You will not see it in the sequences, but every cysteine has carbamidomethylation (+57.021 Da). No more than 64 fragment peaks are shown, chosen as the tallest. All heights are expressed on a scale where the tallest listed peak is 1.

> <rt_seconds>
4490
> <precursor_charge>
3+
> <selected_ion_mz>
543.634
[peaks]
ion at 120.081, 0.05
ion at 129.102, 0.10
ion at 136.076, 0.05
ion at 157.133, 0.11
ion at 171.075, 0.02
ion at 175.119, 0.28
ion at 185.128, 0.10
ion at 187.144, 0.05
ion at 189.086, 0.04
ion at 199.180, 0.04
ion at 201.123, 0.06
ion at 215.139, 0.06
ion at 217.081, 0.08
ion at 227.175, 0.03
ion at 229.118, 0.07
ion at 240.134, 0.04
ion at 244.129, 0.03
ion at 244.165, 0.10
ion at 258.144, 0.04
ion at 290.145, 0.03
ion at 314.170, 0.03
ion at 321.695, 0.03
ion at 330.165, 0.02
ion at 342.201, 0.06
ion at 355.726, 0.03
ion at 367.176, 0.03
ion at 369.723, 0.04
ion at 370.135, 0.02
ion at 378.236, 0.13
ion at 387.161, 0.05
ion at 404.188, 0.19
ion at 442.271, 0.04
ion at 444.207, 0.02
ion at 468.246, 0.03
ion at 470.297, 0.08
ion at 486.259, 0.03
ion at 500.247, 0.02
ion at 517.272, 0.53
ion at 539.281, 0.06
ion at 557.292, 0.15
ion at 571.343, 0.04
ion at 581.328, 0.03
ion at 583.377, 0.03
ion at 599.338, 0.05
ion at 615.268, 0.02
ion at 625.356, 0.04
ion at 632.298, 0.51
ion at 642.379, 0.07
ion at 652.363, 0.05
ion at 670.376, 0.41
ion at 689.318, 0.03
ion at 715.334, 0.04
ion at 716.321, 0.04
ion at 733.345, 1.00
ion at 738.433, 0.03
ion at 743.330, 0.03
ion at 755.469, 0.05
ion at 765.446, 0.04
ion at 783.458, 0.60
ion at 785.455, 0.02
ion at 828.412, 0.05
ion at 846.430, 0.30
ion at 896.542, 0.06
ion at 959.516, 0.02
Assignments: 175.119 = y1 +R, 290.145 = y2 +D, 404.188 = y3 +N, 517.272 = y4 +L, 632.298 = y5 +D, 733.345 = y6 +T, 367.176 = y6^2+, 846.430 = y7 +I, 959.516 = y8 +I, 185.128 = b2 +LA, 314.170 = b3 +E, 557.292 = b5 +KD, 670.376 = b6 +L, 783.458 = b7 +I, 896.542 = b8 +I, 387.161 = y3-17, 500.247 = y4-17, 615.268 = y5-17, 715.334 = y6-18, 716.321 = y6-17, 828.412 = y7-18, 539.281 = b5-18, 652.363 = b6-18, 765.446 = b7-18, 157.133 = a2, 642.379 = a6, 755.469 = a7, 187.144 = internal-IT-28, 189.086 = internal-TD-28, 199.180 = internal-LI-28, 201.123 = internal-DL-28, 215.139 = internal-IT, 217.081 = internal-TD, 227.175 = internal-LI, 229.118 = internal-DL, 240.134 = internal-EK-18, 244.129 = internal-KD, 258.144 = internal-EK, 330.165 = internal-ITD, 342.201 = internal-DLI, 444.207 = internal-AEKD, 470.297 = internal-KDLI
Leading candidate: LAEKDLIITDLNDR (almost certain)
Elemental formula: C70H121N19O25 | Calculated monoisotopic mass: 1627.8781 Da | Explained intensity: 85% | Bonds covered: 11 of 13

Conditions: The sample was prepared from Marchantia polymorpha. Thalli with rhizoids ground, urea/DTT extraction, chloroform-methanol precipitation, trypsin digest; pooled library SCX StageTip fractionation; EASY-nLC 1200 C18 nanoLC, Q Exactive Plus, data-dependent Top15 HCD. Digestion of the proteins employed trypsin. Instrument = Q Exactive Plus; fragmentation = HCD.